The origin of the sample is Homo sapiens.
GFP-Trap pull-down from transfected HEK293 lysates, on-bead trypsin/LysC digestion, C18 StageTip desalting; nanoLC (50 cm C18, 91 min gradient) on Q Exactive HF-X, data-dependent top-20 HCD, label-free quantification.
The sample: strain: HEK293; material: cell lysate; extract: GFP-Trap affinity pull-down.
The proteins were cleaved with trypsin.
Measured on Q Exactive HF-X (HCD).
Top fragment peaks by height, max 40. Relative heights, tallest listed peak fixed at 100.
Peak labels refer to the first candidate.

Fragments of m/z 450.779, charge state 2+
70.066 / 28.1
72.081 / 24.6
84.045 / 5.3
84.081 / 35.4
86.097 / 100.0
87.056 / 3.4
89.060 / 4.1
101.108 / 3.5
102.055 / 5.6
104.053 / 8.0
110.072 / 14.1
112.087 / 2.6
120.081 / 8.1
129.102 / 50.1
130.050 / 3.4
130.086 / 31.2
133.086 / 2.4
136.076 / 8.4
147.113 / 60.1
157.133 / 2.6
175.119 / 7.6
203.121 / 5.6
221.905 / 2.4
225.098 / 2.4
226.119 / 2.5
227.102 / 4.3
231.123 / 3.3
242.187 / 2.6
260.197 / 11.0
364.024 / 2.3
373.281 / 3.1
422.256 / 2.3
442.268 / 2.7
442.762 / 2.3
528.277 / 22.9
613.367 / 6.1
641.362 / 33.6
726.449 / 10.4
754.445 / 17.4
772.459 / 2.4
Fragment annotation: y1 147.113; y2 260.197; y3 373.281; b4 528.277; b5 641.362; b6 754.445; y1-H2O 129.102; y1-NH3 130.086; y2-H2O 242.187; a5 613.367; a6 726.449; parent-NH3 2+ 442.268; imm(E-H2O) 84.045; imm(K-NH3) 84.081; imm(L/I) 86.097; imm(K) 101.108; imm(E) 102.055; imm(R-NH3) 112.087
Candidate: RELELLK, tentative, 40% / LREEILK, doubtful, 35%
Different peptides fit this precursor.